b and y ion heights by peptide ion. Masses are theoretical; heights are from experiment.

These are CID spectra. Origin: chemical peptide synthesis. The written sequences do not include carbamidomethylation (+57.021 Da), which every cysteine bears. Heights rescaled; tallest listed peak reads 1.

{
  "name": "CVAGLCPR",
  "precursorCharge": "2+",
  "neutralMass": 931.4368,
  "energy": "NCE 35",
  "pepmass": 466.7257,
  "peak_list": {"673.345": [1.000, "y6+"], "602.308": [0.337, "y5+"], "260.106": [0.326, "b2+"], "331.143": [0.222, "b3+"], "432.202": [0.219, "y3+"], "501.249": [0.084, "b5+"], "272.172": [0.077, "y2+"], "388.165": [0.068, "b4+"], "545.286": [0.067, "y4+"], "661.280": [0.041, "b6+"], "337.176": [0.025, "y6++"], "175.119": [0.011, "y1+"], "772.413": [0.010, "y7+"], "273.147": [0.010, "y4++"], "758.332": [0.007, "b7+"], "386.710": [0.004, "y7++"], "301.658": [0.002, "y5++"]}
}

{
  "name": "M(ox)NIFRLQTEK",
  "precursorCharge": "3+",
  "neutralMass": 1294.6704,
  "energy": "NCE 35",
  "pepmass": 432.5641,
  "peak_list": {"461.261": [1.000, "y7++"], "517.803": [0.631, "y8++"], "574.825": [0.346, "y9++"], "575.290": [0.346, "b9++"], "387.727": [0.241, "y6++"], "396.215": [0.210, "b6++"], "375.170": [0.145, "b3+"], "262.086": [0.114, "b2+"], "377.203": [0.066, "y3+"], "460.245": [0.030, "b7++"], "618.346": [0.029, "y5+"], "147.113": [0.028, "y1+"], "339.673": [0.028, "b5++"], "505.262": [0.026, "y4+"], "522.238": [0.020, "b4+"], "510.768": [0.015, "b8++"], "276.155": [0.014, "y2+"], "309.676": [0.013, "y5++"], "678.339": [0.005, "b5+"], "189.105": [0.004, "y3++"], "791.423": [0.003, "b6+"], "253.134": [0.002, "y4++"], "1020.530": [0.001, "b8+"], "919.482": [0.001, "b7+"], "774.447": [0.001, "y6+"]}
}

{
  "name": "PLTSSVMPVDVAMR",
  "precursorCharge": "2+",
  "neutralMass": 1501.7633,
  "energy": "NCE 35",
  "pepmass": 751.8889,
  "peak_list": {"787.413": [1.000, "y7+"], "918.454": [0.794, "y8+"], "1017.522": [0.272, "y9+"], "716.365": [0.255, "b7+"], "1292.634": [0.216, "y12+"], "585.324": [0.156, "b6+"], "1191.586": [0.135, "y11+"], "1104.554": [0.105, "y10+"], "476.265": [0.100, "y4+"], "1027.513": [0.062, "b10+"], "312.192": [0.061, "b3+"], "591.292": [0.060, "y5+"], "486.256": [0.051, "b5+"], "1126.581": [0.051, "b11+"], "377.197": [0.048, "y3+"], "399.224": [0.048, "b4+"], "690.360": [0.038, "y6+"], "912.486": [0.028, "b9+"], "703.363": [0.025, "y13++"], "306.159": [0.022, "y2+"], "813.417": [0.019, "b8+"], "646.820": [0.018, "y12++"], "1405.718": [0.017, "y13+"], "1328.659": [0.011, "b13+"], "1197.618": [0.010, "b12+"], "596.297": [0.009, "y11++"], "509.265": [0.007, "y9++"], "211.144": [0.005, "b2+"], "394.210": [0.005, "y7++"]}
}

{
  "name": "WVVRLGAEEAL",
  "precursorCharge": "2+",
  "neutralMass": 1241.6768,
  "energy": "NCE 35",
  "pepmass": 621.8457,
  "peak_list": {"556.298": [1.000, "b10++"], "520.780": [0.188, "b9++"], "957.536": [0.157, "y9+"], "1040.552": [0.105, "b9+"], "541.325": [0.090, "b4+"], "911.510": [0.087, "b8+"], "782.467": [0.070, "b7+"], "1111.589": [0.066, "b10+"], "654.409": [0.057, "b5+"], "711.430": [0.057, "b6+"], "858.468": [0.056, "y8+"], "589.283": [0.050, "y6+"], "286.155": [0.046, "b2+"], "702.367": [0.042, "y7+"], "456.259": [0.038, "b8++"], "532.261": [0.037, "y5+"], "203.139": [0.031, "y2+"], "528.806": [0.029, "y10++"], "461.224": [0.028, "y4+"], "332.182": [0.025, "y3+"], "385.223": [0.020, "b3+"], "479.272": [0.010, "y9++"], "1056.605": [0.005, "y10+"], "356.219": [0.005, "b6++"]}
}

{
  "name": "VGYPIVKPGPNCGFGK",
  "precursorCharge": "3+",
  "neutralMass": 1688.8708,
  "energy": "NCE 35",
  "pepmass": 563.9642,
  "peak_list": {"685.866": [1.000, "y13++"], "320.160": [0.083, "b3+"], "637.340": [0.041, "y12++"], "580.798": [0.027, "y11++"], "531.263": [0.014, "y10++"], "530.297": [0.007, "b5+"], "417.213": [0.006, "b4+"], "629.366": [0.005, "b6+"], "467.216": [0.005, "y9++"], "933.425": [0.004, "y9+"], "772.390": [0.003, "b15++"], "390.179": [0.002, "y7++"], "456.271": [0.001, "b9++"], "670.345": [0.001, "b13++"], "779.350": [0.001, "y7+"], "341.652": [0.001, "y6++"], "836.372": [0.001, "y8+"], "379.234": [0.001, "b7++"], "911.535": [0.001, "b9+"], "408.224": [0.001, "y4+"], "1061.520": [0.001, "y10+"], "504.797": [0.001, "b10++"], "641.834": [0.001, "b12++"], "854.513": [0.001, "b8+"], "204.134": [0.001, "y2+"], "176.105": [0.001, "y3++"], "1273.672": [0.001, "y12+"]}
}

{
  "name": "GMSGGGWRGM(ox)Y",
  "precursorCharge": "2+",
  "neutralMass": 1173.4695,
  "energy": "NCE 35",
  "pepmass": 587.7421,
  "peak_list": {"493.711": [1.000, "y9++"], "497.205": [0.356, "b10++"], "986.415": [0.292, "y9+"], "899.383": [0.248, "y8+"], "842.361": [0.202, "y7+"], "785.340": [0.198, "y6+"], "789.346": [0.195, "b8+"], "542.239": [0.190, "y4+"], "728.318": [0.157, "y5+"], "386.138": [0.105, "y3+"], "276.101": [0.072, "b3+"], "421.684": [0.069, "y7++"], "993.403": [0.065, "b10+"], "450.195": [0.062, "y8++"], "633.245": [0.044, "b7+"], "390.144": [0.043, "b5+"], "846.368": [0.042, "b9+"], "189.069": [0.041, "b2+"], "559.231": [0.041, "y10++"], "182.081": [0.035, "y1+"], "447.166": [0.032, "b6+"], "329.117": [0.030, "y2+"], "333.123": [0.017, "b4+"], "393.174": [0.011, "y6++"], "423.687": [0.005, "b9++"], "364.663": [0.002, "y5++"], "1117.455": [0.001, "y10+"]}
}

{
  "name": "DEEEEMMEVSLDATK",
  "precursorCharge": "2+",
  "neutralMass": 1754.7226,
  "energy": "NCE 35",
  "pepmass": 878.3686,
  "peak_list": {"634.341": [1.000, "y6+"], "1122.397": [0.734, "b9+"], "862.452": [0.472, "y8+"], "993.492": [0.446, "y9+"], "733.409": [0.399, "y7+"], "1124.533": [0.377, "y10+"], "763.245": [0.298, "b6+"], "1023.328": [0.282, "b8+"], "1253.575": [0.216, "y11+"], "434.225": [0.195, "y4+"], "547.309": [0.189, "y5+"], "1209.429": [0.184, "b10+"], "632.205": [0.164, "b5+"], "894.286": [0.162, "b7+"], "820.855": [0.128, "y14++"], "756.334": [0.108, "y13++"], "1382.618": [0.099, "y12+"], "503.162": [0.094, "b4+"], "1609.624": [0.068, "b14+"], "1322.513": [0.063, "b11+"], "319.198": [0.061, "y3+"], "1437.540": [0.057, "b12+"], "1508.577": [0.057, "b13+"], "374.119": [0.051, "b3+"], "1511.660": [0.049, "y13+"], "562.770": [0.017, "y10++"], "627.291": [0.015, "y11++"], "248.160": [0.009, "y2+"], "245.077": [0.005, "b2+"], "497.250": [0.002, "y9++"], "367.208": [0.002, "y7++"]}
}

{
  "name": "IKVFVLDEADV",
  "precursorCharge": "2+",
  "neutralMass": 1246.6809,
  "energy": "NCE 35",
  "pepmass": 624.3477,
  "peak_list": {"587.392": [1.000, "b5+"], "700.476": [0.653, "b6+"], "661.304": [0.513, "y6+"], "565.808": [0.504, "b10++"], "548.220": [0.332, "y5+"], "760.372": [0.314, "y7+"], "1015.582": [0.296, "b9+"], "488.323": [0.232, "b4+"], "815.503": [0.187, "b7+"], "1006.509": [0.132, "y9+"], "1130.609": [0.126, "b10+"], "944.545": [0.108, "b8+"], "233.113": [0.104, "y2+"], "907.441": [0.086, "y8+"], "433.193": [0.084, "y4+"], "242.186": [0.078, "b2+"], "304.150": [0.058, "y3+"], "472.776": [0.037, "b8++"], "341.255": [0.033, "b3+"], "408.255": [0.023, "b7++"], "1134.604": [0.012, "y10+"], "294.199": [0.002, "b5++"]}
}